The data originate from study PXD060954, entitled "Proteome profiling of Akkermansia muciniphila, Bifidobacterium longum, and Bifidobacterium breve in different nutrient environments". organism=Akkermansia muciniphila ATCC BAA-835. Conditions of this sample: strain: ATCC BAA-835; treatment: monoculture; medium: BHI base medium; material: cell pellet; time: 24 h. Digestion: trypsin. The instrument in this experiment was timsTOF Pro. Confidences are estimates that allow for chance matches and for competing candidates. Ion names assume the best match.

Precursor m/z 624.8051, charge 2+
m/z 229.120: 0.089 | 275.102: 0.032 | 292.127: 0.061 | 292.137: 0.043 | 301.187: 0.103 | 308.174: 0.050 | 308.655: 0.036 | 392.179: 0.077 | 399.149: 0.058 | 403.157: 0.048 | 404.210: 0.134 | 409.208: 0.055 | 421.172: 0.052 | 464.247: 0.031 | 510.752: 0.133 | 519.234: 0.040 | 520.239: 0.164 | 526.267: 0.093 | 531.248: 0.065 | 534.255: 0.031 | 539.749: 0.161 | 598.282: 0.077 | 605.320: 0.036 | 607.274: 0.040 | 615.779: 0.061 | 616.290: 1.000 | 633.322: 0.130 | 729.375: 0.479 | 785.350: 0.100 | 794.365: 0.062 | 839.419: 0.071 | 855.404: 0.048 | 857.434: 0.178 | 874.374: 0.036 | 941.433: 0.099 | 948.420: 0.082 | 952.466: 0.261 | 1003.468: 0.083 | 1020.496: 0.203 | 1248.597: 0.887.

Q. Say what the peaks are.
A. 404.210 y4 | 519.234 y5 | 616.290 y6 | 729.375 y7 | 857.434 y8 | 1020.496 y9 | 510.752 y9(2+) | 229.120 b2 | 392.179 b3 | 520.239 b4 | 633.322 b5 | 598.282 y6-H2O | 839.419 y8-H2O | 1003.468 y9-NH3 | 292.127 internal YQ | 399.149 internal PDGE | 403.157 internal EYQ-H2O | 421.172 internal EYQ | 534.255 internal EYQL

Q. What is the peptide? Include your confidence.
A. VEYQLPDGEAK 99%